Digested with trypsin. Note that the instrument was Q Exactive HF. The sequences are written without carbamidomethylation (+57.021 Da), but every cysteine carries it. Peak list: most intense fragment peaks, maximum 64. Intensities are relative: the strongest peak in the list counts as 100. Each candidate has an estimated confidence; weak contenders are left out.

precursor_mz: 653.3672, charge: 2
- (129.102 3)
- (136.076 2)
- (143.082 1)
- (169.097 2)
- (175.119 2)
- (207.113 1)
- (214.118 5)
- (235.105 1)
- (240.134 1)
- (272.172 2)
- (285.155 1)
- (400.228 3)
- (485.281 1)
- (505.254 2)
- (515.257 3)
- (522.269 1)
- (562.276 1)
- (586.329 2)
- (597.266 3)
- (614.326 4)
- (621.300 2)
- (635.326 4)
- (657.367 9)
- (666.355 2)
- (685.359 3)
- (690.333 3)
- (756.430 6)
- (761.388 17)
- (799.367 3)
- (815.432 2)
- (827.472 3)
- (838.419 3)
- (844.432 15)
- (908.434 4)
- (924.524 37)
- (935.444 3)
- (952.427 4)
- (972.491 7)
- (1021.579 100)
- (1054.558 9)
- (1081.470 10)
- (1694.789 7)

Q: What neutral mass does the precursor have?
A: Taking the proton mass 1.00728 off the m/z and then multiplying by 2 gives 1304.720 Da.

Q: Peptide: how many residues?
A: 15 residues.

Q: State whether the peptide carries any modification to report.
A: Modifications to report: none.

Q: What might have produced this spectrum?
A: AAAAPPAVATAAAPR (prob. 99%)

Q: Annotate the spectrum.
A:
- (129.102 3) [?]
- (136.076 2) [?]
- (143.082 1) [b2]
- (169.097 2) [internal AP]
- (175.119 2) [y1]
- (207.113 1) [?]
- (214.118 5) [b3]
- (235.105 1) [?]
- (240.134 1) [internal AAP]
- (272.172 2) [y2]
- (285.155 1) [b4]
- (400.228 3) [?]
- (485.281 1) [y5]
- (505.254 2) [?]
- (515.257 3) [?]
- (522.269 1) [?]
- (562.276 1) [?]
- (586.329 2) [y6]
- (597.266 3) [?]
- (614.326 4) [?]
- (621.300 2) [?]
- (635.326 4) [?]
- (657.367 9) [y7]
- (666.355 2) [?]
- (685.359 3) [?]
- (690.333 3) [?]
- (756.430 6) [y8]
- (761.388 17) [?]
- (799.367 3) [?]
- (815.432 2) [?]
- (827.472 3) [y9]
- (838.419 3) [?]
- (844.432 15) [?]
- (908.434 4) [?]
- (924.524 37) [y10]
- (935.444 3) [?]
- (952.427 4) [?]
- (972.491 7) [?]
- (1021.579 100) [y11]
- (1054.558 9) [?]
- (1081.470 10) [?]
- (1694.789 7) [?]